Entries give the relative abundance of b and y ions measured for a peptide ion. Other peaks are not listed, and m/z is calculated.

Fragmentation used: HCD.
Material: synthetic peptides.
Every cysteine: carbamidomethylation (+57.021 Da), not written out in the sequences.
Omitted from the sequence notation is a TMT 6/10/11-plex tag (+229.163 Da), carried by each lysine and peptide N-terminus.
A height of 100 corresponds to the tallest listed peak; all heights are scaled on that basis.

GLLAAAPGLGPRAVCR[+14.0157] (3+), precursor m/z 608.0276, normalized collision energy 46
189.135	62	y1
287.192	58	b1
349.165	9	y2
386.716	5	y6++
400.276	72	b2
415.227	5	y7++
448.234	9	y3
471.769	3	y8++
500.279	1	y9++
513.360	77	b3
519.271	18	y4
548.806	11	y10++
584.324	6	y11++
584.397	100	b4
619.843	4	y12++
652.406	2	b12++
655.434	56	b5
711.904	5	y14++
726.471	22	b6
768.446	2	y15++
772.425	1	y6
817.474	3	b15++
829.446	3	y7
880.545	4	b8
1096.604	2	y10

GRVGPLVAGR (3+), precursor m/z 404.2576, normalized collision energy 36
175.119	46	y1
222.150	30	b2++
232.140	13	y2
287.192	4	b1
300.195	13	b4++
303.178	57	y3
306.695	6	y6++
348.721	10	b5++
402.246	100	y4
405.263	45	b6++
443.293	1	b2
454.798	29	b7++
462.791	3	y9++
490.316	16	b8++
515.330	65	y5
518.827	13	b9++
599.383	1	b4
612.383	46	y6
669.404	55	y7
696.435	3	b5
768.473	29	y8
809.519	12	b6
908.588	3	b7

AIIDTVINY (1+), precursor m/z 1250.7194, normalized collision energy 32
301.207	26	b1
414.291	46	b2
527.375	29	b3
642.402	100	b4
743.450	86	b5
842.518	92	b6
955.603	50	b7
1069.646	21	b8

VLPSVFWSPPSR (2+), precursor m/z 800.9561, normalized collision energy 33
175.119	10	y1
329.239	100	b1
359.204	2	y3
442.323	98	b2
456.257	23	y4
539.375	1	b3
543.289	8	y5
580.298	2	y10++
626.407	5	b4
636.840	3	y11++
725.476	10	b5
729.368	6	y6
872.544	10	b6
876.436	8	y7
975.505	2	y8
1058.624	5	b7
1062.537	3	y9
1145.656	12	b8
1159.589	55	y10
1272.674	24	y11
1426.793	1	b11

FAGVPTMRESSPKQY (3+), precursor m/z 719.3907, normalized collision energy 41
104.051	8	imm M
182.081	7	y1
310.140	2	y2
377.239	47	b1
382.729	2	y4++
448.276	29	b2
505.297	100	b3
545.307	6	b8++
604.366	94	b4
653.345	3	b10++
667.398	7	y3
677.853	3	y9++
701.418	3	b5
764.450	30	y4
776.903	6	y11++
802.466	11	b6
851.482	9	y5
854.948	4	y13++
890.467	4	y14++
933.507	4	b7
938.514	6	y6
1067.557	4	y7